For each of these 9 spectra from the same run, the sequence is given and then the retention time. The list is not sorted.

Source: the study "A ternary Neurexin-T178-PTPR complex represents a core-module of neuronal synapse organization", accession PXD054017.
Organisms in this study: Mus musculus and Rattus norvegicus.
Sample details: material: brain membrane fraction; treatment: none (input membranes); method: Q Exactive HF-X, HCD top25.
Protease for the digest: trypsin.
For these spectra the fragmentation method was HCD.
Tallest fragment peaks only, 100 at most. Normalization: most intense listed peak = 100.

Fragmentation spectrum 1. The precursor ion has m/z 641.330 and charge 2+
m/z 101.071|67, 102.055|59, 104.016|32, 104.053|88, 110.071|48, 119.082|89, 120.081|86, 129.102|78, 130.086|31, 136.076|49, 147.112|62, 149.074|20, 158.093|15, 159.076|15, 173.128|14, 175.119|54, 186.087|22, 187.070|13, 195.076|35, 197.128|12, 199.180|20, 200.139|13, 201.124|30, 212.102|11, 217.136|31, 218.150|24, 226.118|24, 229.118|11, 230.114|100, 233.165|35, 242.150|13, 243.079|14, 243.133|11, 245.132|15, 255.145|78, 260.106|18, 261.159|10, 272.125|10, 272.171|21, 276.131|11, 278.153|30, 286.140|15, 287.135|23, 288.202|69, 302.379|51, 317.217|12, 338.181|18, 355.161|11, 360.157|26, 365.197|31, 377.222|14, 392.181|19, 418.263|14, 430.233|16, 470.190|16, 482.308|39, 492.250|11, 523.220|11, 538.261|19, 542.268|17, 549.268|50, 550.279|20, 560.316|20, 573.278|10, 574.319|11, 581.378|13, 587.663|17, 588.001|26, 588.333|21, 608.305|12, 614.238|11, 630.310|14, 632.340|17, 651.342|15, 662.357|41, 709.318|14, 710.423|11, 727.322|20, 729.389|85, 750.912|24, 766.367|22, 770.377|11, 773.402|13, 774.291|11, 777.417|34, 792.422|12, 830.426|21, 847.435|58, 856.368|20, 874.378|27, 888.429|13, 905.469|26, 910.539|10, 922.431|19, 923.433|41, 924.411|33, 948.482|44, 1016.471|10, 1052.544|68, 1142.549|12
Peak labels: 147.112 -> y1, 218.150 -> y2, 317.217 -> y3, 418.263 -> y4, 777.417 -> y7, 905.469 -> y8, 1052.544 -> y9, 230.114 -> b2, 129.102 -> y1-H2O, 130.086 -> y1-NH3, 200.139 -> y2-H2O, 201.124 -> y2-NH3, 212.102 -> b2-H2O, 360.157 -> b3-NH3, 101.071 -> immonium Q, 104.053 -> immonium M, 120.081 -> immonium F
Assignment: TQFQDIMTVAK (very high)
Likely also present: MLDYLQGSGETPQTDIR, charge 3, m/z 641.98; its peaks: 175.119 -> y1, 245.132 -> b2, 288.202 -> y2, 523.220 -> b4, 632.340 -> y5, 729.389 -> y6, 830.426 -> y7
Recorded at 87.2 min

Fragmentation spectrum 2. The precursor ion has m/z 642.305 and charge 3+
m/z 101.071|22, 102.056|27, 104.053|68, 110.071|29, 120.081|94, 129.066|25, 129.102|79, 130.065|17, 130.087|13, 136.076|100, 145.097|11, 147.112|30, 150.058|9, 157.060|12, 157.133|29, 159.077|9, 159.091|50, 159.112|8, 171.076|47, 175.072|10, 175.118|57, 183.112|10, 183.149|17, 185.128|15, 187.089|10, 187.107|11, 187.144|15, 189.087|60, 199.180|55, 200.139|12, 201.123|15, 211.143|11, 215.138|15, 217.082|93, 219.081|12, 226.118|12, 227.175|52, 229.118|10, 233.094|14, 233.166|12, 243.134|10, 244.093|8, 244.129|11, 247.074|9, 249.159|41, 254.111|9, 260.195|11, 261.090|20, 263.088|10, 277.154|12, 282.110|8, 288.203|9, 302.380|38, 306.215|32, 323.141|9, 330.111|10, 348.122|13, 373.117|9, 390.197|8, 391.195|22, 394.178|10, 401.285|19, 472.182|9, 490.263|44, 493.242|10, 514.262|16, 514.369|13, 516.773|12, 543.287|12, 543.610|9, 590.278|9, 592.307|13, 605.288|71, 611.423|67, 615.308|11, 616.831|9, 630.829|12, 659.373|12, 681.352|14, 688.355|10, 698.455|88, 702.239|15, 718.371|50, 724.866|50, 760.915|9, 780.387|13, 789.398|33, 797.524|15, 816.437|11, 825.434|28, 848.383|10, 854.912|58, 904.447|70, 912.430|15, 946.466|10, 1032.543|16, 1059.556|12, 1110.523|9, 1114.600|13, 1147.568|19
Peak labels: 175.118 -> y1, 391.195 -> y3, 490.263 -> y4, 605.288 -> y5, 718.371 -> y6, 904.447 -> y7, 1032.543 -> y8, 516.773 -> y8^2, 1147.568 -> y9, 630.829 -> y10^2, 681.352 -> y11^2, 724.866 -> y12^2, 789.398 -> y13^2, 854.912 -> y14^2, 912.430 -> y15^2, 217.082 -> b2, 348.122 -> b3, 780.387 -> y13-H2O^2, 330.111 -> b3-H2O, 189.087 -> a2, 514.262 -> WLDV internal, 543.287 -> LDKW internal, 102.056 -> immonium E, 104.053 -> immonium M, 159.091 -> immonium W
Assignment: TDMESTLDKWLDVSER (very high)
Recorded at 125.7 min

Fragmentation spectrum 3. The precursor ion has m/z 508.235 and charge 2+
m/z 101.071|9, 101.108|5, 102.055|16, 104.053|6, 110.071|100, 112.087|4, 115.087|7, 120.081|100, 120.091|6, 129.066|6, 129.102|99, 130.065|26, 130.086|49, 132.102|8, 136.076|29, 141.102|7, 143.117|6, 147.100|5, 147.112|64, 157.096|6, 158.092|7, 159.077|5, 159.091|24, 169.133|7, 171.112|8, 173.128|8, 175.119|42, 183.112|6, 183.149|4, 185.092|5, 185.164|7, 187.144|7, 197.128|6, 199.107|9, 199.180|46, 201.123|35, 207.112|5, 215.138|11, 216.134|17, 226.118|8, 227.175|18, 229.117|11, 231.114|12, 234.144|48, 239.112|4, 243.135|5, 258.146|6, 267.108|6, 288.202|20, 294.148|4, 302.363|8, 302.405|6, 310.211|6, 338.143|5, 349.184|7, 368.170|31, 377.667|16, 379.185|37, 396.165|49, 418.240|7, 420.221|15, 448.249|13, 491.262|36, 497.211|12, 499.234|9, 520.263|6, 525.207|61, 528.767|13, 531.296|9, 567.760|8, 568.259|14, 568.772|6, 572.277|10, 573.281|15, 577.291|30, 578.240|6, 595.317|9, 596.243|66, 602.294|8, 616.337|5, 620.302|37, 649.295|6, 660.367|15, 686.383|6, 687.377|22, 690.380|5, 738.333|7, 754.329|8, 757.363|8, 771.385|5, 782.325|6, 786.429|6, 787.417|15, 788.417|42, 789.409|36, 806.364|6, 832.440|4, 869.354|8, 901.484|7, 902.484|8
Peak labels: 147.112 -> y1, 234.144 -> y2, 420.221 -> y3, 491.262 -> y4, 620.302 -> y5, 757.363 -> y6, 379.185 -> y6^2, 396.165 -> b3, 525.207 -> b4, 596.243 -> b5, 782.325 -> b6, 869.354 -> b7, 129.102 -> y1-H2O, 130.086 -> y1-NH3, 216.134 -> y2-H2O, 602.294 -> y5-H2O, 578.240 -> b5-H2O, 231.114 -> a2, 368.170 -> a3, 497.211 -> a4, 754.329 -> a6, 499.234 -> p-H2O^2, 239.112 -> HE-CO internal, 267.108 -> HE internal, 338.143 -> HEA internal, 101.071 -> immonium Q, 101.108 -> immonium K, 102.055 -> immonium E, 110.071 -> immonium H, 120.081 -> immonium F, 159.091 -> immonium W
Assignment: (pyro)-QFHEAWSK (very high)
Likely also present: REYEIDGRDYHFVSSR, charge 4, m/z 507.99; its peaks: 175.119 -> y1, 349.184 -> y3, 448.249 -> y4, 595.317 -> y5, 806.364 -> b6
Recorded at 65.5 min

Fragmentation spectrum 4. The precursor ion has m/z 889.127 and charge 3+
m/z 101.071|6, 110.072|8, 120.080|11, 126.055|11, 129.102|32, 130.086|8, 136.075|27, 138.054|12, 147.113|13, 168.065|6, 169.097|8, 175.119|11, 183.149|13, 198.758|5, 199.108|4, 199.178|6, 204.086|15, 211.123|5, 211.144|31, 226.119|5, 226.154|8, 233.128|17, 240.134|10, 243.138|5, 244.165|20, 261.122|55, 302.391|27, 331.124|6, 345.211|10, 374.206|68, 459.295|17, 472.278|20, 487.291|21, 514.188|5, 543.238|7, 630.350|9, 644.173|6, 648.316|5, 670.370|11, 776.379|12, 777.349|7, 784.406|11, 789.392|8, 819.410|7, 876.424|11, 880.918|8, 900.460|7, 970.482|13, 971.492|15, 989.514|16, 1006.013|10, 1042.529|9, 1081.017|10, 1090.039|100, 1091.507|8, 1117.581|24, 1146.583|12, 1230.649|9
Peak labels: 147.113 -> y1, 244.165 -> y2, 345.211 -> y3, 648.316 -> y6, 777.349 -> y7, 876.424 -> y8, 989.514 -> y9, 970.482 -> y17^2, 1090.039 -> y20^2, 1146.583 -> y21^2, 211.144 -> b2, 374.206 -> b3, 487.291 -> b4, 129.102 -> y1-H2O, 130.086 -> y1-NH3, 226.154 -> y2-H2O, 971.492 -> y9-H2O, 183.149 -> a2, 459.295 -> a4, 169.097 -> PA internal, 199.108 -> TP internal, 233.128 -> PY-CO internal, 240.134 -> PAA internal, 261.122 -> PY internal, 543.238 -> PAATSD internal, 101.071 -> immonium Q, 136.075 -> immonium Y
Assignment: IPYLPAATSDVEQYKLVESSETPK (very high)
Recorded at 105.0 min

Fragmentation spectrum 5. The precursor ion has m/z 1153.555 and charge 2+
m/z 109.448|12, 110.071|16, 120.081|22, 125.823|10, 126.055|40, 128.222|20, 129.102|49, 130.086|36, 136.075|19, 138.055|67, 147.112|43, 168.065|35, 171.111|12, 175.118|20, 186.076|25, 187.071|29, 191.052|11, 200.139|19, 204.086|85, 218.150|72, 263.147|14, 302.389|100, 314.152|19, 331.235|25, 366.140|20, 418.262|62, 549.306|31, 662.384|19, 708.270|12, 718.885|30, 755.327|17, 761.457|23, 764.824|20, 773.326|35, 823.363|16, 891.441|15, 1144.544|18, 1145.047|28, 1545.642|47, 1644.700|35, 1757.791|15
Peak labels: 147.112 -> y1, 218.150 -> y2, 331.235 -> y3, 418.262 -> y4, 549.306 -> y5, 662.384 -> y6, 761.457 -> y7, 718.885 -> y12^2, 891.441 -> y15^2, 755.327 -> b7, 1545.642 -> b13, 773.326 -> b13^2, 1644.700 -> b14, 1757.791 -> b15, 129.102 -> y1-H2O, 130.086 -> y1-NH3, 200.139 -> y2-H2O, 1144.544 -> p-H2O^2, 1145.047 -> p-NH3^2, 171.111 -> IG internal, 187.071 -> GE internal, 120.081 -> immonium F
Assignment: (pyro)-QIGENETDERFQDVLMSLAK (very high)
Recorded at 134.5 min

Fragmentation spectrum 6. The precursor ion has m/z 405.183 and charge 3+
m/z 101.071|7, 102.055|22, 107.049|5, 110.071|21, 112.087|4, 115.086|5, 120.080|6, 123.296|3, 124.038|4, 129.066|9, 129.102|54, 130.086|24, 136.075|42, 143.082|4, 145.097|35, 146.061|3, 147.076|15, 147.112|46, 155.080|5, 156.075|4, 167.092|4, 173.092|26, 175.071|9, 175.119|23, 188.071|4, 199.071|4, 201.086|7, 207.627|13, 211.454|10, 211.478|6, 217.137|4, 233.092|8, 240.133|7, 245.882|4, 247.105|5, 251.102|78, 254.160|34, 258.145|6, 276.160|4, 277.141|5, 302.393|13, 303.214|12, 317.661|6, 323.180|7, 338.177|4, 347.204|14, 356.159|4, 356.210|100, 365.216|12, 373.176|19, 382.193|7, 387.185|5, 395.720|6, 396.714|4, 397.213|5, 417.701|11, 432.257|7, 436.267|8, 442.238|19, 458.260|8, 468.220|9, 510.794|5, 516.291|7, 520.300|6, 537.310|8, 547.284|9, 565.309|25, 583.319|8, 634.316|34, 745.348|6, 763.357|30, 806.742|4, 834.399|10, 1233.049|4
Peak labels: 175.119 -> y1, 303.214 -> y2, 432.257 -> y3, 547.284 -> y4, 634.316 -> y5, 317.661 -> y5^2, 763.357 -> y6, 834.399 -> y7, 417.701 -> y7^2, 468.220 -> y8^2, 207.627 -> y3-H2O^2, 745.348 -> y6-H2O, 373.176 -> y6-H2O^2, 251.102 -> a2, 102.055 -> immonium E, 112.087 -> immonium R-NH3, 136.075 -> immonium Y
Assignment: DYTAESDEKR (very high)
Recorded at 19.2 min

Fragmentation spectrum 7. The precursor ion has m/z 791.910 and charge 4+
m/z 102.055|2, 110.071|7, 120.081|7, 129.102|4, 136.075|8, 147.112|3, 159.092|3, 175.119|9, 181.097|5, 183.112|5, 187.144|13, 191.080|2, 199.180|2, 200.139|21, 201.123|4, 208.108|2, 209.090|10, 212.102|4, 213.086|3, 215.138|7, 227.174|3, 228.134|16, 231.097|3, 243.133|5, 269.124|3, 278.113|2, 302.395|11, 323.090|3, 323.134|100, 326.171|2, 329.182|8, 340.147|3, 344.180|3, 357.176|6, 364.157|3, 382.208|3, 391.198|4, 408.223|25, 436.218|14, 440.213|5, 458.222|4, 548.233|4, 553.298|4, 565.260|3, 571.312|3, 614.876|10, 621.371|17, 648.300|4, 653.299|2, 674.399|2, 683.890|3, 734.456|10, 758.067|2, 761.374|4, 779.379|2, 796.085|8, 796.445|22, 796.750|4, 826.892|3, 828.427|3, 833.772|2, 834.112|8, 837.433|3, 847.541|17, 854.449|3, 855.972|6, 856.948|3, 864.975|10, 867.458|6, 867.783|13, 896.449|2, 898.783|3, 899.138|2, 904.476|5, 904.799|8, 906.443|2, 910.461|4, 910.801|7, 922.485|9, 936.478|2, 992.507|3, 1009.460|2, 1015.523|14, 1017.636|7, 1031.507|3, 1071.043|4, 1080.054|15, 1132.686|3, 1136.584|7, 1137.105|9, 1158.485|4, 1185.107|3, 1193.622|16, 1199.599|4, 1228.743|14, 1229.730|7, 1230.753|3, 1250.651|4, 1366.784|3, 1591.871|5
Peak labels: 175.119 -> y1, 621.371 -> y5, 734.456 -> y6, 847.541 -> y7, 1017.636 -> y9, 1228.743 -> y11, 614.876 -> y11^2, 1591.871 -> y14, 796.445 -> y14^2, 864.975 -> y15^2, 922.485 -> y16^2, 1015.523 -> y17^2, 1080.054 -> y18^2, 1136.584 -> y19^2, 758.067 -> y19^3, 1193.622 -> y20^2, 796.085 -> y20^3, 833.772 -> y21^3, 867.458 -> y22^3, 910.461 -> y23^3, 209.090 -> b2, 323.134 -> b3, 436.218 -> b4, 565.260 -> b5, 779.379 -> b7, 867.783 -> b23^3, 855.972 -> y15-H2O^2, 1071.043 -> y18-H2O^2, 1185.107 -> y20-NH3^2, 191.080 -> b2-H2O, 548.233 -> b5-NH3, 648.300 -> b6-H2O, 761.374 -> b7-H2O, 826.892 -> b14-H2O^2, 181.097 -> a2, 408.223 -> a4, 187.144 -> TI-CO internal, 199.180 -> IL-CO internal, 200.139 -> NL-CO internal, 212.102 -> PN internal, 213.086 -> ET-H2O internal, 215.138 -> TI internal, 227.174 -> IL internal, 228.134 -> NL internal, 231.097 -> ET internal, 243.133 -> LE internal, 269.124 -> PNG internal, 326.171 -> LET-H2O internal, 329.182 -> TIN internal, 344.180 -> LET internal, 357.176 -> NLE internal, 364.157 -> HPE internal, 382.208 -> PNGI internal, 458.222 -> NLET internal, 102.055 -> immonium E, 110.071 -> immonium H, 136.075 -> immonium Y, 159.092 -> immonium W, 910.801 -> y23^3 13C, 1229.730 -> y11 13C, 1230.753 -> y11 13C2
Assignment: (pyro)-QPNLETINLEWDHPEHPNGILIGYILR (very high)
Recorded at 135.9 min

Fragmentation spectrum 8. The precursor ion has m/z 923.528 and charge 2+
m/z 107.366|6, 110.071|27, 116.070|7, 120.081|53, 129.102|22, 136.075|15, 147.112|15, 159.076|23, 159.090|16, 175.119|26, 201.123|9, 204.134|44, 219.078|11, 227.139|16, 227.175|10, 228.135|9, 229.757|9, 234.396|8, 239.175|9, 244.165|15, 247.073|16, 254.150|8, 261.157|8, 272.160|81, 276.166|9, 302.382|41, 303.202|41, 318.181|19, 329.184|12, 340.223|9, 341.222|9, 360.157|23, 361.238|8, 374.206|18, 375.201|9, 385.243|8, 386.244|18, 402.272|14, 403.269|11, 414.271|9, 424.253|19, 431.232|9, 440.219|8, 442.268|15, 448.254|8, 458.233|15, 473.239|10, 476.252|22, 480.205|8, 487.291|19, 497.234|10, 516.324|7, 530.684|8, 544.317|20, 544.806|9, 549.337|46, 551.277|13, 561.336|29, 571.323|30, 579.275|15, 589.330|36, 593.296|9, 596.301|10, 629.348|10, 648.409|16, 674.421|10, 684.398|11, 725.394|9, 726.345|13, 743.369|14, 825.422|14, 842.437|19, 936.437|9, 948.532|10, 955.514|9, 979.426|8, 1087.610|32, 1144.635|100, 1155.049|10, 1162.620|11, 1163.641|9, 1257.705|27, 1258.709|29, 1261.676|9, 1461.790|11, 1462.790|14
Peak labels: 147.112 -> y1, 204.134 -> y2, 303.202 -> y3, 402.272 -> y4, 549.337 -> y5, 648.409 -> y6, 1087.610 -> y10, 544.317 -> y10^2, 1144.635 -> y11, 1257.705 -> y12, 1461.790 -> y14, 159.076 -> b2, 272.160 -> b3, 385.243 -> b4, 442.268 -> b5, 589.330 -> b6, 129.102 -> y1-H2O, 254.150 -> b3-H2O, 424.253 -> b5-H2O, 571.323 -> b6-H2O, 684.398 -> b7-H2O, 244.165 -> a3, 414.271 -> a5, 561.336 -> a6, 227.175 -> LL internal, 228.135 -> NL internal, 261.157 -> FI internal, 318.181 -> LGF internal, 341.222 -> GLLG internal, 375.201 -> GFIG internal, 440.219 -> PDNL internal, 120.081 -> immonium F, 1258.709 -> y12 13C, 1462.790 -> y14 13C
Assignment: TGLLGFIGPDNLVFVVGK (very high)
Recorded at 140.1 min

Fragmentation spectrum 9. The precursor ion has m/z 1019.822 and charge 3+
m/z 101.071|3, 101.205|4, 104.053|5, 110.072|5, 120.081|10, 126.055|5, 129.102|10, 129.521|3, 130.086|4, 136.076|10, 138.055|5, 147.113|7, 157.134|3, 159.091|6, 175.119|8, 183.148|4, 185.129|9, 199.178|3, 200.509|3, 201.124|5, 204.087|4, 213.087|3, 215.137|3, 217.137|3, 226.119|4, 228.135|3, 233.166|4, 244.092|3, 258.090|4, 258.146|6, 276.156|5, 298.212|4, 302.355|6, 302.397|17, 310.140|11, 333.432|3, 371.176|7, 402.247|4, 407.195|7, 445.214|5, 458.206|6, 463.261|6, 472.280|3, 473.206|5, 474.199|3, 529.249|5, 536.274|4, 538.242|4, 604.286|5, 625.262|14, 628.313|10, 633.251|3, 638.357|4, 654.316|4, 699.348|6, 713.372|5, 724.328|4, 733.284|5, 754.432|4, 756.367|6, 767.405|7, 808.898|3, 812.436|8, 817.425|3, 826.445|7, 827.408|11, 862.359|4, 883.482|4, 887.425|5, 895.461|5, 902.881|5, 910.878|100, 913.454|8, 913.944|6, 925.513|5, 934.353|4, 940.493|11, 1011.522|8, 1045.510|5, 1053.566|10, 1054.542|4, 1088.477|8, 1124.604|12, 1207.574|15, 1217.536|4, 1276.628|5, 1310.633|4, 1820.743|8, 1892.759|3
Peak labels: 147.113 -> y1, 276.156 -> y2, 407.195 -> y3, 538.242 -> y4, 625.262 -> y5, 724.328 -> y6, 1088.477 -> y9, 1217.536 -> y10, 862.359 -> y14^2, 1820.743 -> y15, 910.878 -> y15^2, 185.129 -> b2, 298.212 -> b3, 826.445 -> b8, 925.513 -> b9, 1053.566 -> b11, 1124.604 -> b12, 129.102 -> y1-H2O, 130.086 -> y1-NH3, 258.146 -> y2-H2O, 157.134 -> a2, 201.124 -> LS internal, 213.087 -> PD internal, 228.135 -> VAG internal, 258.090 -> PC(cam) internal, 310.140 -> PPD internal, 371.176 -> LPC(cam) internal, 458.206 -> PC(cam)LS internal, 473.206 -> PPDY internal, 529.249 -> PC(cam)LSA internal, 628.313 -> PC(cam)LSAV internal, 733.284 -> PPDYME internal, 104.053 -> immonium M, 136.076 -> immonium Y
Assignment: LALPC(cam)LSAVAGALPPDYMESNYVSMMEK (very high)
Recorded at 137.0 min